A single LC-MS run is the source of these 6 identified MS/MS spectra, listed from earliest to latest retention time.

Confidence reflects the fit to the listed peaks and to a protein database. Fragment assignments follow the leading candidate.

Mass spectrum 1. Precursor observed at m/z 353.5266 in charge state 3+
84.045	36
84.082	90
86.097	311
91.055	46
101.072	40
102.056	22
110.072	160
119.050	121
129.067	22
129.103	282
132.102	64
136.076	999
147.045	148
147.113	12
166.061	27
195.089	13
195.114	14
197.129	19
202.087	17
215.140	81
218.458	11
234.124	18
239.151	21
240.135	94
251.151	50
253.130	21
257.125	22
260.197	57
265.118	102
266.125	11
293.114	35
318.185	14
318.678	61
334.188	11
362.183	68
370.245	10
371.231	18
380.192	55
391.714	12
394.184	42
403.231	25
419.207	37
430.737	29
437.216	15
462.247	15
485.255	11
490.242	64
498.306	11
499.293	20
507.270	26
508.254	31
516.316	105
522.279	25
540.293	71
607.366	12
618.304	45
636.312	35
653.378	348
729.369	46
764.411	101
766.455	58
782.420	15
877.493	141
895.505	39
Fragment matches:
* 132.10 = y1+ +I
* 260.20 = y2+ +K
* 516.32 = y5+ +GAQ
* 653.38 = y6+ +H
* 766.46 = y7+ +I
* 895.51 = y8+ +E
* 293.11 = b2+ +YE
* 370.25 = y3-H2O+
* 371.23 = y3-NH3+
* 499.29 = y5-NH3+
* 318.68 = y6-NH3++
* 877.49 = y8-H2O+
* 265.12 = a2+
* 129.07 = int(GA)
* 195.09 = int(HG)
* 251.15 = int(IH)
* 257.13 = int(GAQ)
* 266.13 = int(HGA)
* 362.18 = int(EIH-H2O)
* 380.19 = int(EIH)
* 394.18 = int(HGAQ)
* 437.22 = int(EIHG)
* 84.05 = immonium E-H2O
* 84.08 = immonium K-NH3
* 86.10 = immonium L/I
* 101.07 = immonium Q
* 102.06 = immonium E
* 110.07 = immonium H
* 136.08 = immonium Y
Sequence: YEIHGAQKI
How sure: near certain, 99%
Molecular formula: C48H75N13O14; Theoretical neutral mass: 1057.5556 Da; Precursor mass error: +2.2 ppm; Bond coverage: 6 of 8; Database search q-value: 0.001; Protein's organism: Homo sapiens

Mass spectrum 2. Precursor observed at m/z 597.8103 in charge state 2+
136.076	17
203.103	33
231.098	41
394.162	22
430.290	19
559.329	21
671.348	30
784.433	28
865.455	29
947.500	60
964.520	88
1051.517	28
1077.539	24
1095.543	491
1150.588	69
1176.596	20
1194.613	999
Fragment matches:
* 430.29 = y3+ +RRV
* 559.33 = y4+ +E
* 964.52 = y7+ +YLE
* 231.10 = b2+ +TE
* 394.16 = b3+ +Y
* 1077.54 = b8+
* 671.35 = y5-NH3+
* 784.43 = y6-NH3+
* 947.50 = y7-NH3+
* 203.10 = a2+
* 1194.61 = p+
* 136.08 = immonium Y
Sequence: TEYLEERRV
How sure: near certain, 99%
Molecular formula: C51H83N15O18; Theoretical neutral mass: 1193.6041 Da; Precursor mass error: +1.7 ppm; Bond coverage: 5 of 8; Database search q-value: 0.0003

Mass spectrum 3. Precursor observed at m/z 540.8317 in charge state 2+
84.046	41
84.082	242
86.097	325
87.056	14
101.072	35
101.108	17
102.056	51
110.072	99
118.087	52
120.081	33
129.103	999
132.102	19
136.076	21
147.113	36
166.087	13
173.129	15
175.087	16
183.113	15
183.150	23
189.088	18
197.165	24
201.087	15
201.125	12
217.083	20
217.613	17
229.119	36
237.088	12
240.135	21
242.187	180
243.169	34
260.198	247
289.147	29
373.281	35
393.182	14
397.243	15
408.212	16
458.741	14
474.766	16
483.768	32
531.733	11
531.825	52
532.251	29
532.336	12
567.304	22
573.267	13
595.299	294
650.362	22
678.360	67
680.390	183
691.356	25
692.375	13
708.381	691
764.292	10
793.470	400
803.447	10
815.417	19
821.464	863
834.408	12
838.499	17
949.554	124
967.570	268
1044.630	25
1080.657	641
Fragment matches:
* 132.10 = y1+ +I
* 260.20 = y2+ +K
* 373.28 = y3+ +L
* 595.30 = b5+
* 708.38 = b6+ +L
* 821.46 = b7+ +L
* 949.55 = b8+ +K
* 242.19 = y2-H2O+
* 243.17 = y2-NH3+
* 289.15 = b5-H2O++
* 691.36 = b6-NH3+
* 803.45 = b7-H2O+
* 567.30 = a5+
* 680.39 = a6+
* 793.47 = a7+
* 531.83 = p-H2O++
* 1080.66 = p+
* 84.05 = immonium E-H2O
* 84.08 = immonium K-NH3
* 86.10 = immonium L/I
* 101.11 = immonium K
* 102.06 = immonium E
* 110.07 = immonium H
Sequence: REHTALLKI
How sure: near certain, 99%
Molecular formula: C48H85N15O13; Theoretical neutral mass: 1079.6451 Da; Precursor mass error: +3.4 ppm; Bond coverage: 4 of 8; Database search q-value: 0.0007; Protein's organism: Homo sapiens

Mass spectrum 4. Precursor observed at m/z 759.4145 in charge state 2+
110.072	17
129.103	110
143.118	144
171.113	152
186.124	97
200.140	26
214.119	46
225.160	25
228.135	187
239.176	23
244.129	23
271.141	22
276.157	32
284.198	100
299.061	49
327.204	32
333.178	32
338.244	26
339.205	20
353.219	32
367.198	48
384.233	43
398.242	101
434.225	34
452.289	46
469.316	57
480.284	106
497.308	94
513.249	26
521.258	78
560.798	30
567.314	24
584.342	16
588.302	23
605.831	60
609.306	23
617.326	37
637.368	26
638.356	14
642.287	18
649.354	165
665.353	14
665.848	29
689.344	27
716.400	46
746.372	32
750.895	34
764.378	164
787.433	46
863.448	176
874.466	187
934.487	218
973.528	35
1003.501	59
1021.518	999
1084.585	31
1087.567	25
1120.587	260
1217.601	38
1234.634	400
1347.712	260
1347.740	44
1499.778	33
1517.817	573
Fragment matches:
* 276.16 = y2+ +KE
* 333.18 = y3+ +G
* 434.23 = y4+ +T
* 521.26 = y5+ +S
* 649.35 = y6+ +K
* 764.38 = y7+ +D
* 863.45 = y8+ +V
* 934.49 = y9+ +A
* 1021.52 = y10+ +S
* 1120.59 = y11+ +V
* 560.80 = y11++
* 1234.63 = y12+ +N
* 1347.71 = y13+ +L
* 171.11 = b2+ +GI
* 284.20 = b3+ +L
* 398.24 = b4+ +N
* 497.31 = b5+ +V
* 584.34 = b6+ +S
* 746.37 = y7-H2O+
* 1003.50 = y10-H2O+
* 1217.60 = y12-NH3+
* 609.31 = y12-NH3++
* 665.35 = y13-H2O++
* 665.85 = y13-NH3++
* 480.28 = b5-NH3+
* 567.31 = b6-NH3+
* 637.37 = b7-H2O+
* 638.36 = b7-NH3+
* 143.12 = a2+
* 469.32 = a5+
* 750.90 = p-NH3++
* 1517.82 = p+
* 186.12 = int(GK)
* 200.14 = int(LN-CO)
* 214.12 = int(NV)
* 228.14 = int(LN)
* 244.13 = int(DK)
* 327.20 = int(LNV)
Sequence: GILNVSAVDKSTGKE
How sure: near certain, 99%
Molecular formula: C64H112N18O24; Theoretical neutral mass: 1516.8097 Da; Precursor mass error: +3.1 ppm; Bond coverage: 12 of 14; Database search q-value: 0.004; Protein's organism: Homo sapiens

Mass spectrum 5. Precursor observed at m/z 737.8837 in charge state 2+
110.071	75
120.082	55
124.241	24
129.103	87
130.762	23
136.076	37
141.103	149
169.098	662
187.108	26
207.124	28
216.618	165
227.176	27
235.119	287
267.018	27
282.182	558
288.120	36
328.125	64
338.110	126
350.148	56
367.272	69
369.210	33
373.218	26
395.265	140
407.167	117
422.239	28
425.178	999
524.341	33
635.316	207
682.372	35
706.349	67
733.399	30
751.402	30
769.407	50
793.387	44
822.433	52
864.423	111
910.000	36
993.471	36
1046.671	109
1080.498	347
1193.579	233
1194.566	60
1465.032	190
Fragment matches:
* 328.13 = y3+ +HDG
* 425.18 = y4+ +P
* 635.32 = y6+ +PI
* 706.35 = y7+ +A
* 793.39 = y8+ +S
* 864.42 = y9+ +A
* 993.47 = y10+ +E
* 1080.50 = y11+ +S
* 1193.58 = y12+ +L
* 169.10 = b2+ +PA
* 282.18 = b3+ +I
* 395.27 = b4+ +L
* 682.37 = b7+ +SEA
* 769.41 = b8+ +S
* 407.17 = y4-H2O+
* 751.40 = b8-H2O+
* 822.43 = b9-H2O+
* 141.10 = a2+
* 367.27 = a4+
* 207.12 = int(PH-CO)
* 227.18 = int(IL)
* 235.12 = int(PH)
* 288.12 = int(SEA)
* 350.15 = int(PHD)
* 110.07 = immonium H
Sequence: PAILSEASAPIPHDG
How sure: near certain, 99%
Molecular formula: C65H103N17O22; Theoretical neutral mass: 1473.7464 Da; Precursor mass error: +4.4 ppm; Bond coverage: 10 of 14; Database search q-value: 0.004; Protein's organism: Homo sapiens

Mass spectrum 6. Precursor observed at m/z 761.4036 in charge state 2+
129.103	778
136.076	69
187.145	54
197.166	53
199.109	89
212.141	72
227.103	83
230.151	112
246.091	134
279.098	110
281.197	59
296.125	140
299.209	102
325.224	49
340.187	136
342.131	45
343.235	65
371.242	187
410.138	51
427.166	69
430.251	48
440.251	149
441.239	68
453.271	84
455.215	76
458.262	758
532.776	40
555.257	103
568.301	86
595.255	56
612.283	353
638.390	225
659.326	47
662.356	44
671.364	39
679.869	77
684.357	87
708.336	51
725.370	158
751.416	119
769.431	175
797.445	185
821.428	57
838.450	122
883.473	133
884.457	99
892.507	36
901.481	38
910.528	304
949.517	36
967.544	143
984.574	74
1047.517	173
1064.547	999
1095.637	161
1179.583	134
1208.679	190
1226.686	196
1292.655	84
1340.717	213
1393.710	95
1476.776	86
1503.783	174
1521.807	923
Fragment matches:
* 296.13 = y2+ +NY
* 427.17 = y3+ +M
* 555.26 = y4+ +K
* 612.28 = y5+ +G
* 725.37 = y6+ +L
* 838.45 = y7+ +L
* 1064.55 = y9+ +PE
* 532.78 = y9++
* 1179.58 = y10+ +D
* 1292.66 = y11+ +I
* 1393.71 = y12+ +T
* 230.15 = b2+ +KT
* 343.24 = b3+ +I
* 458.26 = b4+ +D
* 684.36 = b6+ +PE
* 797.45 = b7+ +L
* 910.53 = b8+ +L
* 967.54 = b9+ +G
* 1095.64 = b10+ +K
* 1226.69 = b11+ +M
* 1340.72 = b12+ +N
* 279.10 = y2-NH3+
* 410.14 = y3-NH3+
* 595.26 = y5-NH3+
* 708.34 = y6-NH3+
* 821.43 = y7-NH3+
* 1047.52 = y9-NH3+
* 212.14 = b2-H2O+
* 325.22 = b3-H2O+
* 440.25 = b4-H2O+
* 441.24 = b4-NH3+
* 892.51 = b8-H2O+
* 1208.68 = b11-H2O+
* 662.36 = b12-NH3++
* 1521.81 = p+
* 199.11 = int(PE-CO)
* 227.10 = int(PE)
* 246.09 = int(MN)
* 299.21 = int(LGK)
* 340.19 = int(PEL)
* 342.13 = int(DPE)
* 430.25 = int(LGKM)
* 453.27 = int(PELL)
* 455.22 = int(IDPE)
* 638.39 = int(PELLGK)
* 136.08 = immonium Y
Sequence: KTIDPELLGKMNY
How sure: near certain, 99%
Molecular formula: C68H112N16O21S; Theoretical neutral mass: 1520.7909 Da; Precursor mass error: +1.2 ppm; Bond coverage: 11 of 12; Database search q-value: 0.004; Protein's organism: Homo sapiens

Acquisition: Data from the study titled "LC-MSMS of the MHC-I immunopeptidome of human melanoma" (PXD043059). In terms of species, the sample is from Homo sapiens. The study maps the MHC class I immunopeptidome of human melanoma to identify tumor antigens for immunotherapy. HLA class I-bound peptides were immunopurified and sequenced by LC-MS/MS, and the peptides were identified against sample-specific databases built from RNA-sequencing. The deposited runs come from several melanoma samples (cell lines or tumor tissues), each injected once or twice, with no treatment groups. Recorded for this sample: extract: MHC class I immunoprecipitated peptides. The peptides were not produced by a protease digestion step. Measured on orbitrap.